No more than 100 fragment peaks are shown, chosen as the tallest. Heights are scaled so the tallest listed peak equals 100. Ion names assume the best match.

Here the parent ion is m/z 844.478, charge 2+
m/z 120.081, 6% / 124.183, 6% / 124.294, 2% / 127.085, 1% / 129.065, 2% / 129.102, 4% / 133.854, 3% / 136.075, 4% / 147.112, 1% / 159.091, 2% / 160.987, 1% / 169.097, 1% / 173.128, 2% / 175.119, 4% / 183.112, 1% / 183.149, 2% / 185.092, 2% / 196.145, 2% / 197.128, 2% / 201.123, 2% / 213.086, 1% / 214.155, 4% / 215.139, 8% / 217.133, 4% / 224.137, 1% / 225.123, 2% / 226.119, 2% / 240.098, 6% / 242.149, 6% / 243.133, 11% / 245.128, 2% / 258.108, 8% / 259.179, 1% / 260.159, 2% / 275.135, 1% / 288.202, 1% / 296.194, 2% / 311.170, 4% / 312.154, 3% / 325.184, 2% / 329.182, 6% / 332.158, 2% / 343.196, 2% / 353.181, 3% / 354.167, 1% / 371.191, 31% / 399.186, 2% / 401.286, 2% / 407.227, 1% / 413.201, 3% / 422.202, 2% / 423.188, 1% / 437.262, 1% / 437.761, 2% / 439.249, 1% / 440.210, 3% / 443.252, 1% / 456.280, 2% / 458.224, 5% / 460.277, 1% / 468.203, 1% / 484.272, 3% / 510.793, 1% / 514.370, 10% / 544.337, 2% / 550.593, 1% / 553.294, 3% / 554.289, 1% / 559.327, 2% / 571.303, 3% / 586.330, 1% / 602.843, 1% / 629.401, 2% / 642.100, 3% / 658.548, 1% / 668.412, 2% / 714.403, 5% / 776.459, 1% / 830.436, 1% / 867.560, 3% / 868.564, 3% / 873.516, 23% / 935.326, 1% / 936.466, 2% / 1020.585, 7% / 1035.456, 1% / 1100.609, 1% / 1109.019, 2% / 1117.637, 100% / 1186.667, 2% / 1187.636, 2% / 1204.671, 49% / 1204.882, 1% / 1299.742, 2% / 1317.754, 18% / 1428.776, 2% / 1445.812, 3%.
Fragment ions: y1 = 175.119 | y2 = 288.202 | y3 = 401.286 | y4 = 514.370 | y5 = 629.401 | y6 = 776.459 | y7 = 873.516 | y7 2+ = 437.262 | y8 = 1020.585 | y8 2+ = 510.793 | y9 = 1117.637 | y9 2+ = 559.327 | y10 = 1204.671 | y10 2+ = 602.843 | y11 = 1317.754 | y12 = 1445.812 | b2 = 243.133 | b3 = 371.191 | b4 = 484.272 | b5 = 571.303 | y9-NH3 = 1100.609 | y10-H2O = 1186.667 | y10-NH3 = 1187.636 | y11-H2O = 1299.742 | y12-NH3 = 1428.776 | y12-H2O 2+ = 714.403 | b2-H2O = 225.123 | b3-H2O = 353.181 | b3-NH3 = 354.167 | b5-H2O = 553.294 | a2 = 215.139 | a3 = 343.196 | a4 = 456.280 | int LS-CO = 173.128 | int LS-H2O = 183.112 | int SP = 185.092 | int LS = 201.123 | int QL-CO = 214.155 | int PF-CO = 217.133 | int EQ-H2O = 240.098 | int QL = 242.149 | int PF = 245.128 | int EQ = 258.108 | int QLS-H2O = 311.170 | int QLS = 329.182 | int SPF = 332.158 | int EQLS = 458.224 | F immonium = 120.081
Top candidate: IEQLSPFPFDLLLR
Estimated probability: 99%
Alternative assignments: nothing close
Modifications: none
Chemical formula: C81H126N18O21
Calculated mass: 1686.9345 Da
Intensity explained: 80%
Source protein: 2-oxoglutarate dehydrogenase complex component E1 (OGDH, A0A8C0TID3)
Protein positions: 945-958
Organism: Canis lupus
Observed mass: 1686.941 Da
Residues whose order the peaks leave open: I1-E2

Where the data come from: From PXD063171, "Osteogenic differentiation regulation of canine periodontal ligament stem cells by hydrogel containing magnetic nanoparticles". Sample origin: Canis lupus lupus. Conditions of this sample: material: periodontal ligament stem cells. Digestion was done with trypsin. Acquisition was done on Q Exactive.